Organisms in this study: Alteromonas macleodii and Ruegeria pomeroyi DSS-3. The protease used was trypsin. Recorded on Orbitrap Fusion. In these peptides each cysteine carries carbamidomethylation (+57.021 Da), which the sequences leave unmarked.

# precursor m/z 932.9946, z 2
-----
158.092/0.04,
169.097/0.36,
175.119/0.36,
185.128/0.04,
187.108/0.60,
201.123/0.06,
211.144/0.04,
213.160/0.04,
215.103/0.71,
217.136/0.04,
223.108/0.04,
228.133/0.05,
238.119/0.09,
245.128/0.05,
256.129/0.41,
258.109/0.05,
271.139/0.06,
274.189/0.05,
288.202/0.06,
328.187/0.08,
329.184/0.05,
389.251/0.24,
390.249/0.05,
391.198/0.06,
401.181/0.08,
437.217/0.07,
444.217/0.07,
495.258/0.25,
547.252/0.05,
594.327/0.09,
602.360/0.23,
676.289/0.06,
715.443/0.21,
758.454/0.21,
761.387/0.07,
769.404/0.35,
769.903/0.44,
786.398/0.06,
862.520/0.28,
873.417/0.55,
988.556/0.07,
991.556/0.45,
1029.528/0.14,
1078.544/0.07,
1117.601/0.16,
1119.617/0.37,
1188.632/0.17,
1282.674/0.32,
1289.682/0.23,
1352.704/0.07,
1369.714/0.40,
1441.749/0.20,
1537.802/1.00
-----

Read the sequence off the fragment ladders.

The precursor at m/z 932.9946 with charge 2+ has a neutral mass of 1863.975 Da.

Series: y; read from: C-terminus; start: water plus a proton (19.018):
y1 175.119: +156.101 = R
y2 288.202: +113.083 = L/I
y3 389.251: +101.049 = T
y5 602.360: +213.109 = a gap (could be G + R, or N + V, in either order)
y6 715.443: +113.083 = L/I
y7 862.520: +147.077 = F
y8 991.556: +129.036 = E
y9 1119.617: +128.061 = Q
y10 1282.674: +163.057 = Y
y11 1369.714: +87.040 = S
y13 1537.802: +168.088 = a gap (could be A + P, in either order)
Going from the last y ion to the whole peptide (MH+): 327.18 = an unresolved gap

b ladder (N-terminus first), start = proton (1.007):
b2 215.103: +214.096 = a gap (could be D + V, in either order)
b3 328.187: +113.084 = L/I

These singly charged ions give only part of the sequence: {214.096}L{168.088}SYQEFL{213.109}TLR. Any L could be I.

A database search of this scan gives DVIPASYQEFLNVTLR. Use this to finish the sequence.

The gap of 214.096 is DV, calculated 214.095.
The gap of 168.088 is PA, calculated 168.090.
The gap of 213.109 is NV, calculated 213.111.
Whole peptide: calculated 1863.973 Da, measured 1863.975.

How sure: secure
Interpreted peaks: 1537.802 [y13], 215.103 [b2], 187.108 [a2], 991.556 [y8], 769.903 [y13^2+ M+1], 256.129 [internal-PAS], 1369.714 [y11], 1119.617 [y9], 169.097 [internal-PA], 175.119 [y1], 769.404 [y13^2+], 1282.674 [y10], 862.520 [y7], 389.251 [y3], 602.360 [y5], 715.443 [y6], 238.119 [internal-PAS-H2O], 328.187 [b3], 288.202 [y2], 676.289 [internal-PASYQE], 201.123 [internal-VT], 547.252 [internal-PASYQ], 228.133 [internal-LN], 258.109 [internal-QE], 213.160 [internal-VI], 211.144 [internal-IP], 158.092 [y1-NH3]